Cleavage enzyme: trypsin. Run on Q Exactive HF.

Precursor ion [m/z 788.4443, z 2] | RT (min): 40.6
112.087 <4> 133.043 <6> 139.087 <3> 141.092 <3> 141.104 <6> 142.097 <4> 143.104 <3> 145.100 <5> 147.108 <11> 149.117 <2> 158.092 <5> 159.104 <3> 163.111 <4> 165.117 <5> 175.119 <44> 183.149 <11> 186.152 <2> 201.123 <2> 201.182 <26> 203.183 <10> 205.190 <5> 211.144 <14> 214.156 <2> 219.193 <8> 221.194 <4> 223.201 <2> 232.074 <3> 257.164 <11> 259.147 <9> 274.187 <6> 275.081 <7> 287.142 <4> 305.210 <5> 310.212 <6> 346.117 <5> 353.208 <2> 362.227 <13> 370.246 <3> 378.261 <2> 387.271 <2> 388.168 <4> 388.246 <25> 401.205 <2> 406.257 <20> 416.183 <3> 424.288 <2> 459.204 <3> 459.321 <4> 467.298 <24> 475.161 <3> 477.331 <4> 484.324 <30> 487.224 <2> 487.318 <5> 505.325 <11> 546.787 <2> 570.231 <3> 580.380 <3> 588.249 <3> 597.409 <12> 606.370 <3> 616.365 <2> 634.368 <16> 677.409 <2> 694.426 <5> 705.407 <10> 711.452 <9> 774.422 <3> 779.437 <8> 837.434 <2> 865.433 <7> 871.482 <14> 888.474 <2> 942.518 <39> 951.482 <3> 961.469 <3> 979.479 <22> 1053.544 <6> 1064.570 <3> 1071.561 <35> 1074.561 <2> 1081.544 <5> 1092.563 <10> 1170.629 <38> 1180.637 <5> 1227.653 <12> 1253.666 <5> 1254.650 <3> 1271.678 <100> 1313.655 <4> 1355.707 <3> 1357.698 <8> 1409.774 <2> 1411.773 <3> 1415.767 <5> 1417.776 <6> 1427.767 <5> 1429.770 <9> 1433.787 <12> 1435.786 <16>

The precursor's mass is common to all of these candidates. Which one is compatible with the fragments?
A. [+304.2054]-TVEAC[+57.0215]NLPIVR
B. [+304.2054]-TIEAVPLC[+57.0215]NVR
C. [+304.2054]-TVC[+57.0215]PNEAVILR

Option A.

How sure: 99%
Assigned peaks:
ion	m/z
R-NH3 immonium	112.087
C(cam) immonium	133.043
y1-NH3	158.092
y1	175.119
int(LP-CO)	183.149
int(LP)	211.144
int(AC[+57.0215])	232.074
y2-NH3	257.164
y2	274.187
int(C[+57.0215]N)	275.081
whole tag	305.210
int(PIV)	310.212
int(AC[+57.0215]N)	346.117
y3-NH3	370.246
a1	378.261
y3	387.271
b1	406.257
int(AC[+57.0215]NL)	459.204
y4-NH3	467.298
int(EAC[+57.0215]N)	475.161
a2	477.331
y4	484.324
b2-H2O	487.318
b2	505.325
y5-NH3	580.380
y5	597.409
a3	606.370
b3-H2O	616.365
b3	634.368
a4	677.409
y6-NH3	694.426
b4	705.407
y6	711.452
precursor-H2O^2+	779.437
b5	865.433
y7	871.482
y8	942.518
a6	951.482
b6-H2O	961.469
b6	979.479
y9-H2O	1053.544
a7	1064.570
y9	1071.561
b7-H2O	1074.561
b7	1092.563
y10	1170.629